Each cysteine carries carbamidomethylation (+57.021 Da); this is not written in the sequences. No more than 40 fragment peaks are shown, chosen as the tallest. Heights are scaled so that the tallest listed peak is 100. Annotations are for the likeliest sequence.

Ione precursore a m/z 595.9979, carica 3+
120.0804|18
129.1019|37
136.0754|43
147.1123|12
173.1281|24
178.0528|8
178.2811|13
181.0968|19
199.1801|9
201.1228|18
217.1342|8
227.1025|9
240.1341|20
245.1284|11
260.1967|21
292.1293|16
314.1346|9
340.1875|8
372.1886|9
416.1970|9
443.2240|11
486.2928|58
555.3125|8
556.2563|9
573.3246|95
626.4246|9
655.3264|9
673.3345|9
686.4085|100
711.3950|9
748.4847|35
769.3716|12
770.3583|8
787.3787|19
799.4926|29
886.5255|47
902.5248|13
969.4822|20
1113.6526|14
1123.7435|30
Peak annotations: y6+ (686.4085); y5+ (573.3246); y4+ (486.2928); y8+ (886.5255); y1-H2O+ (129.1019); y7+ (799.4926); int(LS-CO) (173.1281); y2+ (260.1967); b11-H2O+ (969.4822); b3-H2O+ (240.1341); b9+ (787.3787); int(LS) (201.1228); y11+ (1113.6526); b9-H2O+ (769.3716); y1+ (147.1123); b5+ (443.2240); int(PE) (227.1025); int(SPE) (314.1346); b7-H2O+ (655.3264); b6-H2O+ (556.2563); b4+ (372.1886); b7+ (673.3345); int(VNAM) (416.1970); int(PEL) (340.1875); y5-H2O+ (555.3125); b9-NH3+ (770.3583)
Interpretation: ASVNAMVGGLSLLSPELK
Conf.: 0.99
Modified residues: none; Monoisotopic mass: 1784.9706 Da; Bonds covered: 11 of 17; Taxon: Mus musculus

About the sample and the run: organism=Mus musculus. Recorded for this sample: material: chromatoid body from testis; genotype: control (Smg6 floxed, Ngn3-Cre negative); extract: DDX4 immunoprecipitation (chromatoid body isolation). The protein sample was treated with trypsin for digestion. Fragmentation: HCD; instrument: LTQ Orbitrap Elite.